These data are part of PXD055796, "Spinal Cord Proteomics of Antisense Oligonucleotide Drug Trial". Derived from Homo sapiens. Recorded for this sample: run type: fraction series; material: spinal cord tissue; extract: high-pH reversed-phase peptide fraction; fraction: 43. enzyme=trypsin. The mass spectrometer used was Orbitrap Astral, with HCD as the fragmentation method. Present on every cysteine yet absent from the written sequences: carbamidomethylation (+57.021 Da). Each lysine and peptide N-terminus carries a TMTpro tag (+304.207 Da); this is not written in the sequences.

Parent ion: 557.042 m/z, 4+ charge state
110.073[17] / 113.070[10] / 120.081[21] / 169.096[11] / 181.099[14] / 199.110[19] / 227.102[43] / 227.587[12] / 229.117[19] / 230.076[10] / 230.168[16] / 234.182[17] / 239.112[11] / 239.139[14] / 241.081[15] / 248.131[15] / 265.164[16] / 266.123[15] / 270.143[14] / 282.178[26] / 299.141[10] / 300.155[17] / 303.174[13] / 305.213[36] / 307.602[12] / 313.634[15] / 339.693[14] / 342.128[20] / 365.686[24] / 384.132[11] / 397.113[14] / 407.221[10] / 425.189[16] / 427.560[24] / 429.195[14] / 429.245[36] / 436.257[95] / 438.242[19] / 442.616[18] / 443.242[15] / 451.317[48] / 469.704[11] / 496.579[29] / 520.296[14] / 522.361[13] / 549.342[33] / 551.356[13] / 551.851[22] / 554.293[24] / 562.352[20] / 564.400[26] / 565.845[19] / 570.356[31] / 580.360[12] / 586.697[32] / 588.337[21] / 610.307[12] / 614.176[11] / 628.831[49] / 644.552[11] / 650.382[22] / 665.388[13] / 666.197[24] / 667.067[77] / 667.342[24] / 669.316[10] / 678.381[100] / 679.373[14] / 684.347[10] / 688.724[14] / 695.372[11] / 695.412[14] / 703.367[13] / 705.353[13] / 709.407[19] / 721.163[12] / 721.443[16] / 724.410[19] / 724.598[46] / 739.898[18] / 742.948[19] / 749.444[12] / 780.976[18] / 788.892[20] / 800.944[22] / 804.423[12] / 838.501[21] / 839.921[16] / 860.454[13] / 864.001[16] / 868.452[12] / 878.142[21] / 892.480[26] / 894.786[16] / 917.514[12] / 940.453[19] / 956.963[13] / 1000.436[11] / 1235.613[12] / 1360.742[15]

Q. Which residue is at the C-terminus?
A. K = lysine.

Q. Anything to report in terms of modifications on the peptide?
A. Negative.

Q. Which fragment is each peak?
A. {"451.317": "y1 +K", "580.360": "y2 +E", "709.407": "y3 +E", "554.293": "y7(2+)", "667.342": "y9(2+) +PE", "436.257": "b1 +M", "549.342": "b2 +I", "678.381": "b3 +E", "892.480": "b5 +VD", "562.352": "y2-H2O", "610.307": "y8-NH3(2+)", "650.382": "a3", "270.143": "int. APT", "342.128": "int. DPE", "305.213": "intact tag"}

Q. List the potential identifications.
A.
- MIEVDPEAPTEEEK (very high, 99%)

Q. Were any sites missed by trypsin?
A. It has none.

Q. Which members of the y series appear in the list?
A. y1, y2, y3, y7 and y9.

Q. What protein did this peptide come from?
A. Inositol-trisphosphate 3-kinase B (ITPKB, P27987), residues 773 to 786.

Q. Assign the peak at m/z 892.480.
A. It is b5 at m/z 892.480: the first 5 residues (MIEVD), charge 1+.